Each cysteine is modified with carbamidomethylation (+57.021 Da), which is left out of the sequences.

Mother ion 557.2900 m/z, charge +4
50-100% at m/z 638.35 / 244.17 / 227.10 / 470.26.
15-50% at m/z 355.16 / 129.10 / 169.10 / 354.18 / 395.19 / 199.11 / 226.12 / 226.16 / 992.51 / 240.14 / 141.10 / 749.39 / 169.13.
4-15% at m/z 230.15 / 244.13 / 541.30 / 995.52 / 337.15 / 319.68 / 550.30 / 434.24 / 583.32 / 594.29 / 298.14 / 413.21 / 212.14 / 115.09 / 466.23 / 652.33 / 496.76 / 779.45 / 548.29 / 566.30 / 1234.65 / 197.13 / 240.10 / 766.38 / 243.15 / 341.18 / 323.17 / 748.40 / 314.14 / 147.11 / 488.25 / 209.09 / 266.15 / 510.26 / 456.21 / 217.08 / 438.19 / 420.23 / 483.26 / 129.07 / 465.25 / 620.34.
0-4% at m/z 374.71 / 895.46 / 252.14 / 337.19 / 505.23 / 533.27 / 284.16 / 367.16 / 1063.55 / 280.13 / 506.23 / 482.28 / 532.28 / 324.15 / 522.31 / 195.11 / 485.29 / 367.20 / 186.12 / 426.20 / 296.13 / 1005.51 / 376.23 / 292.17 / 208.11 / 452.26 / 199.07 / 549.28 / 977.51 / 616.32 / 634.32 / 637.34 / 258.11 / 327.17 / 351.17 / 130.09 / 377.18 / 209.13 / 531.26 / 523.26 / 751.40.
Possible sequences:
1) TKPQQPVSEPAAPEQPAPEPK, probability 90%
Mods: none | Molecular formula: C98H156N26O33 | Theoretical neutral mass: 2225.1328 Da | Error: -0.9 ppm | Intensity explained: 65% | Bonds covered: 12 of 20 | Protein: Rabphilin-3A (RPH3A, Q9Y2J0) | Position in protein: 175-195 | Protein's organism: Homo sapiens | Neutral mass: 2225.131 Da
Interpreted peaks:
y1+ 147.11
y2+ 244.17
y4+ 470.26
y5+ 541.30
y6+ 638.35
y6++ 319.68
y8+ 895.46
y9+ 992.51
y9++ 496.76
y10+ 1063.55
y10++ 532.28
y12++ 616.32
b2+ 230.15
b5+ 583.32
b5++ 292.17
b7+ 779.45
b9+ 995.52
b12+ 1234.65
y1-H2O+ 129.10
y1-NH3+ 130.09
y2-H2O+ 226.16
y6-H2O+ 620.34
y7-H2O+ 748.40
y7-NH3+ 749.39
y7-H2O++ 374.71
y9-NH3++ 488.25
b2-H2O+ 212.14
b5-NH3+ 566.30
b9-H2O+ 977.51
int(PAA) 240.14
int(PAP) 266.15
int(EPA-H2O) 280.13
int(PVS) 284.16
int(SEP-H2O) 296.13
int(EPA) 298.14
int(SEP) 314.14
int(PEP) 324.15
int(PEQ-H2O) 337.15
int(PAAP) 337.19
int(PQQ) 354.18
int(PEQ) 355.16
int(PAPE) 395.19
int(PVSE) 413.21
int(APEQ) 426.20
int(PAAPE) 466.23
int(KPQQ) 482.28
int(PVSEP) 510.26
int(PEQPA) 523.26
int(PQQPV) 550.30
int(PAAPEQ) 594.29
int(PQQPVS) 637.34

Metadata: The material is from Homo sapiens. Enzyme: trypsin. Peptides were fragmented with HCD.